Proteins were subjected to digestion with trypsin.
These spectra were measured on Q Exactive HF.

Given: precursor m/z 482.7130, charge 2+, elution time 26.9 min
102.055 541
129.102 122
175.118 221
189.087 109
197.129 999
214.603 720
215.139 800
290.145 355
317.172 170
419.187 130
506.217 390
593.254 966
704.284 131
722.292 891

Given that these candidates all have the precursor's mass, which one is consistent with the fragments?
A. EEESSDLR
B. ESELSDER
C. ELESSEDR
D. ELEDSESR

Answer: C
Matched b and y fragment ions: 1 for A, 3 for B, 6 for C and 3 for D.

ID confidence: near certain, 99%
Fragment matches: 102.055 -> a1; 175.118 -> y1; 215.139 -> a2; 290.145 -> y2; 419.187 -> y3; 506.217 -> y4; 593.254 -> y5; 704.284 -> y6-H2O; 722.292 -> y6